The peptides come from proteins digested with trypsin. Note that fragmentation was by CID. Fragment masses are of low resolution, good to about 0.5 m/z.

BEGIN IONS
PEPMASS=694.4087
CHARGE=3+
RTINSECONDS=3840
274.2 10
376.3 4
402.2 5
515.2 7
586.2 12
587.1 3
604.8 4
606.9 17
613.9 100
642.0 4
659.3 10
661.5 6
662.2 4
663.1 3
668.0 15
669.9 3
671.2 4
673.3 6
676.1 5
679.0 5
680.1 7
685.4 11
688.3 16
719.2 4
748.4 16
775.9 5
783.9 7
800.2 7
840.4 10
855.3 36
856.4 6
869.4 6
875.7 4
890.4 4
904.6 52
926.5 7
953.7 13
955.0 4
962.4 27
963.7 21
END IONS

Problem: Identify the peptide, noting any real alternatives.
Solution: (tmt)-TAIAPGDK(tmt)PQIQEVR [99%]

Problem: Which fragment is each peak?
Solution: 613.9: y8++; 904.6: b13++; 855.3: b7+; 606.9: b8++; 688.3: precursor-H2O+++; 748.4: y11++; 586.2: b4+; 840.4: y13++ or b12++; 274.2: y2+; 783.9: y12++; 515.2: b3+; 869.4: y7+; 856.4: b7+ M+1; 775.9: b11++; 402.2: b2+; 604.8: y8-H2O++; 671.2: y9++; 587.1: b4+ M+1